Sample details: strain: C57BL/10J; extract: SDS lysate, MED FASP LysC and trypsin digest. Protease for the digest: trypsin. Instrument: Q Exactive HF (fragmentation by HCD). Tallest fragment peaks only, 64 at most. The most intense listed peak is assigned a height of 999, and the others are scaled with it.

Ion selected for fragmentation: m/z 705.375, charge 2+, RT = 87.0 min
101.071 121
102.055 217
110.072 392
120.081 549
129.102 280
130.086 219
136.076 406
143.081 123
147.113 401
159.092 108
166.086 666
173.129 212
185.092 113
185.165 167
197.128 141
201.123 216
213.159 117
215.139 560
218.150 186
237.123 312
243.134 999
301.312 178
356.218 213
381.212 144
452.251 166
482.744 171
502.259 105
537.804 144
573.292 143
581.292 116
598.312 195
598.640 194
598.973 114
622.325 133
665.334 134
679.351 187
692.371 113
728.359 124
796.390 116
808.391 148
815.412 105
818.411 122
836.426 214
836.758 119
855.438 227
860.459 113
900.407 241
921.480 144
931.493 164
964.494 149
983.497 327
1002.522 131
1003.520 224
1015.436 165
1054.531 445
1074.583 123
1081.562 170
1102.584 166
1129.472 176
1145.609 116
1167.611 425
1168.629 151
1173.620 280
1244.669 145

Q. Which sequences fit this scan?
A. LELAQYREVAAF (almost certain)

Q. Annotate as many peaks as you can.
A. y1 166.086, y2 237.123, y6 692.371, y7 855.438, y8 983.497, y9 1054.531, y10 1167.611, b2 243.134, b3 356.218, b8 1003.520, b8 2+ 502.259, b9 1102.584, b10 1173.620, b11 1244.669, a2 215.139, internal AA 143.081, immonium Q 101.071, immonium E 102.055, immonium F 120.081, immonium Y 136.076

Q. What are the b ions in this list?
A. b2, b3, b8, b9, b10 and b11.

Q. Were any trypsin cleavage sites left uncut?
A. 1, located after R7.